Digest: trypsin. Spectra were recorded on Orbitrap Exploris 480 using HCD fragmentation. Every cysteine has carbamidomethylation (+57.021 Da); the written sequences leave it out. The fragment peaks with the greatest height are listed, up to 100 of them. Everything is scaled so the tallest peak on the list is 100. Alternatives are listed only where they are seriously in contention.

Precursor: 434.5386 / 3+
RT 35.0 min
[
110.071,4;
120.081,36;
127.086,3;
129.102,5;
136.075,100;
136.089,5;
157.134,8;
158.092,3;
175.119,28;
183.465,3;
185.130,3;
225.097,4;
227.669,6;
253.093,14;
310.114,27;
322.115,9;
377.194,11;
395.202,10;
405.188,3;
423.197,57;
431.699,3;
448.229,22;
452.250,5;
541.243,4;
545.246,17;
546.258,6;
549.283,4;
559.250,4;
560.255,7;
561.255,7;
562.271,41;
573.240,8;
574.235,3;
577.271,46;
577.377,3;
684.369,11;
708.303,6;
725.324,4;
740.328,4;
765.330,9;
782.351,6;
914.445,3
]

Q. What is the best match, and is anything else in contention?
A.
#1 DHGLPGYNAW[+15.9949]R, very likely, 90%

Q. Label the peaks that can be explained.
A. immonium H at 110.071 | immonium Y at 136.075 | y1-NH3+ at 158.092 | y1+ at 175.119 | a2+ at 225.097 | b2+ at 253.093 | b3+ at 310.114 | y2+ at 377.194 | a4+ at 395.202 | b4-H2O+ at 405.188 | b4+ at 423.197 | y7-NH3++ at 431.699 | y3+ at 448.229 | y4-NH3+ at 545.246 | y4+ at 562.271 | b6+ at 577.271 | y5-NH3+ at 708.303 | y5+ at 725.324 | b7+ at 740.328 | y6-NH3+ at 765.330 | y6+ at 782.351

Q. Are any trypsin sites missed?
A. There are none.

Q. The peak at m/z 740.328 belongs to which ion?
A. Ion: b7+. m/z: 740.328. Corresponds to the first 7 residues (DHGLPGY), charge 1+.

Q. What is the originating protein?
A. Eosinophil peroxidase (EPX, P11678), residues 565 to 575; number of other genes with the same peptide: 1.